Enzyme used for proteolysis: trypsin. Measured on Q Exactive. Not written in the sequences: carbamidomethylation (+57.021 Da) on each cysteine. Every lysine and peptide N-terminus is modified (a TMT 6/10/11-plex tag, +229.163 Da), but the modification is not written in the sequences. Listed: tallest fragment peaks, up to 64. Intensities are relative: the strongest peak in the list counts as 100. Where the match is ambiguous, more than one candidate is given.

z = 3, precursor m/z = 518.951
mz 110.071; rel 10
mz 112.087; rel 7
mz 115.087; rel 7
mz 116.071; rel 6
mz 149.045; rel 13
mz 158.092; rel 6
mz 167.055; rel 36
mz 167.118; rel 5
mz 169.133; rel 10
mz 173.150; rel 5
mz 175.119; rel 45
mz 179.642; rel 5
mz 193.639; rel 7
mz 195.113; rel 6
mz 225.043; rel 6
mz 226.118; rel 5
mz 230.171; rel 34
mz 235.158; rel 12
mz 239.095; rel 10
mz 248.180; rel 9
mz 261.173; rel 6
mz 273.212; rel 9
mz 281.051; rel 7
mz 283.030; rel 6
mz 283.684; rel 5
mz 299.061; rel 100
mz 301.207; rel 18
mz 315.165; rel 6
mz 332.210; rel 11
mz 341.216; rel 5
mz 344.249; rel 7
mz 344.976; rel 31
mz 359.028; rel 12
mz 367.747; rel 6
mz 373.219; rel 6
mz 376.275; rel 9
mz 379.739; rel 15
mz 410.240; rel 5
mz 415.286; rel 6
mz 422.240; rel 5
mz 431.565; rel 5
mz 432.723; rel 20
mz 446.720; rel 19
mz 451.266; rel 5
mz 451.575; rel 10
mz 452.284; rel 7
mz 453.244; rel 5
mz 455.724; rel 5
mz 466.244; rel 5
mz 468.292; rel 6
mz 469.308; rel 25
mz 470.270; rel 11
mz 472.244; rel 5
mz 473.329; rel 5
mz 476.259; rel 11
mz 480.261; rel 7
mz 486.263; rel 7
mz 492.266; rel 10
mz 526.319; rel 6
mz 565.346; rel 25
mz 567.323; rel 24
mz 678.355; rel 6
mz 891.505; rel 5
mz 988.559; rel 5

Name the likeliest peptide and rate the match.
RT[Phospho]PPVQPPPTR
Chance of being right: 99%

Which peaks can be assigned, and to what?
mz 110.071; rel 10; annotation n/a
mz 112.087; rel 7; annotation imm R-NH3
mz 115.087; rel 7; annotation n/a
mz 116.071; rel 6; annotation n/a
mz 149.045; rel 13; annotation n/a
mz 158.092; rel 6; annotation y1-NH3
mz 167.055; rel 36; annotation n/a
mz 167.118; rel 5; annotation n/a
mz 169.133; rel 10; annotation n/a
mz 173.150; rel 5; annotation n/a
mz 175.119; rel 45; annotation y1
mz 179.642; rel 5; annotation n/a
mz 193.639; rel 7; annotation b1++
mz 195.113; rel 6; annotation n/a
mz 225.043; rel 6; annotation n/a
mz 226.118; rel 5; annotation n/a
mz 230.171; rel 34; annotation whole tag
mz 235.158; rel 12; annotation b2-H3PO4++
mz 239.095; rel 10; annotation n/a
mz 248.180; rel 9; annotation n/a
mz 261.173; rel 6; annotation n/a
mz 273.212; rel 9; annotation n/a
mz 281.051; rel 7; annotation n/a
mz 283.030; rel 6; annotation n/a
mz 283.684; rel 5; annotation b3-H3PO4++
mz 299.061; rel 100; annotation n/a
mz 301.207; rel 18; annotation n/a
mz 315.165; rel 6; annotation n/a
mz 332.210; rel 11; annotation b4-H3PO4++
mz 341.216; rel 5; annotation n/a
mz 344.249; rel 7; annotation n/a
mz 344.976; rel 31; annotation n/a
mz 359.028; rel 12; annotation n/a
mz 367.747; rel 6; annotation n/a
mz 373.219; rel 6; annotation y3
mz 376.275; rel 9; annotation n/a
mz 379.739; rel 15; annotation n/a
mz 410.240; rel 5; annotation n/a
mz 415.286; rel 6; annotation n/a
mz 422.240; rel 5; annotation int(PPVQ)
mz 431.565; rel 5; annotation n/a
mz 432.723; rel 20; annotation n/a
mz 446.720; rel 19; annotation n/a
mz 451.266; rel 5; annotation n/a
mz 451.575; rel 10; annotation n/a
mz 452.284; rel 7; annotation n/a
mz 453.244; rel 5; annotation y4-NH3
mz 455.724; rel 5; annotation n/a
mz 466.244; rel 5; annotation n/a
mz 468.292; rel 6; annotation n/a
mz 469.308; rel 25; annotation b2-H3PO4
mz 470.270; rel 11; annotation y4
mz 472.244; rel 5; annotation n/a
mz 473.329; rel 5; annotation n/a
mz 476.259; rel 11; annotation n/a
mz 480.261; rel 7; annotation n/a
mz 486.263; rel 7; annotation y9-NH3++
mz 492.266; rel 10; annotation n/a
mz 526.319; rel 6; annotation n/a
mz 565.346; rel 25; annotation n/a
mz 567.323; rel 24; annotation y5
mz 678.355; rel 6; annotation y6-NH3
mz 891.505; rel 5; annotation y8
mz 988.559; rel 5; annotation y9

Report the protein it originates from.
Centrosomal protein CCDC61 (CCDC61, Q9Y6R9), residues 284 to 294.

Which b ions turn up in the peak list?
b1.

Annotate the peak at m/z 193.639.
m/z 193.639 is identified as b1++, representing the first residue (R), charge 2+.